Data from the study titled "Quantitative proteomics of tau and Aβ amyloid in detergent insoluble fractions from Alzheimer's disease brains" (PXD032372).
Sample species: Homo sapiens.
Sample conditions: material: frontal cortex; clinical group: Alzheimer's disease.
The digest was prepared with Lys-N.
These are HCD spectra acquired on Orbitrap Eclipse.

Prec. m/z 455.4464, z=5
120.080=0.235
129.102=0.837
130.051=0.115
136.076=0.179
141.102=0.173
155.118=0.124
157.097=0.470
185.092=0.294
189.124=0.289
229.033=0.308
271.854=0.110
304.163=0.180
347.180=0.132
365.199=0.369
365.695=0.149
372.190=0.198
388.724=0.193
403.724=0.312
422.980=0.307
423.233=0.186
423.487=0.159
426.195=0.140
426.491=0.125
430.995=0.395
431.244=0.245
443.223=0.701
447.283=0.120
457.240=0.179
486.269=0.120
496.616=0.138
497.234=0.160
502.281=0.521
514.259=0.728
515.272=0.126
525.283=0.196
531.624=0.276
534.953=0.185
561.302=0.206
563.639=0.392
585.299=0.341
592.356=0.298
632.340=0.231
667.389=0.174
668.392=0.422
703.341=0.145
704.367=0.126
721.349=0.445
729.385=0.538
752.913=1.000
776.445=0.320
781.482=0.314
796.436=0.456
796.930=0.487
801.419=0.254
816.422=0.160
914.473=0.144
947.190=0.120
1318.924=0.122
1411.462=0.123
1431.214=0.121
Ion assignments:
m/z 304.163: y(2)+
m/z 561.302: y(4)+
m/z 632.340: y(5)+
m/z 729.385: y(6)+
m/z 365.199: y(6)++
m/z 816.422: y(7)+
m/z 457.240: y(8)++
m/z 752.913: y(14)++
m/z 502.281: y(14)+++
m/z 796.436: y(15)++
m/z 563.639: y(16)+++
m/z 372.190: b(3)+
m/z 443.223: b(4)+
m/z 514.259: b(5)+
m/z 585.299: b(6)+
m/z 426.195: b(4)-NH3+
m/z 497.234: b(5)-NH3+
m/z 486.269: a(5)+
m/z 592.356: internal PVRAPA
Best candidate: KENAAAPSPVRAPAPSPAKEER (firm)
Elemental formula: C97H161N31O32 | Monoisotopic mass: 2272.1924 Da | Error: +1.4 ppm | Matched intensity: 42% | Backbone bonds with an ion: 12 of 21 | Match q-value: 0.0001 | Protein match: Paralemmin-1 (PALM, O75781) | Position in protein: 109-130 | Measured neutral mass: 2272.196 Da | Order not shown by the fragments: K1-N3, P9-A14, K19-E20, E21-R22